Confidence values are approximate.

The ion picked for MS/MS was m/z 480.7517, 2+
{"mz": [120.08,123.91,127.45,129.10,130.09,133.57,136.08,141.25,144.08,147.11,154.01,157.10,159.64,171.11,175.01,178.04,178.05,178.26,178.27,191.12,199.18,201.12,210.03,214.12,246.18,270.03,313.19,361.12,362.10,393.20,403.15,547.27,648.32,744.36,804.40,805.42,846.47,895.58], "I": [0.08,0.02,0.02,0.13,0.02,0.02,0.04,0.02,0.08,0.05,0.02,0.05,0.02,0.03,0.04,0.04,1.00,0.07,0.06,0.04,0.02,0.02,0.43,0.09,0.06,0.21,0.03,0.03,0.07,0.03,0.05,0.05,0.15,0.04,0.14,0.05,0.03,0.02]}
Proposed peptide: (+43.01)-LGVTADDVK
Match confidence: 0.85
Mods: carbamylation on the N-terminus; Mass error: -3.7 ppm; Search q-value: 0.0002; Order not shown by the fragments: A5-D7
Peaks accounted for: a1 at 129.10, y1-NH3 at 130.09, y1 at 147.11, b1 at 157.10, b2 at 214.12, y2 at 246.18, b3 at 313.19, internal-TADD at 403.15, y5 at 547.27, y6 at 648.32, y8 at 804.40

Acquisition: Material from Mus musculus was analysed. Cleavage enzyme: trypsin. Mass spectrometer: Orbitrap Fusion Lumos. Fragmentation method: HCD.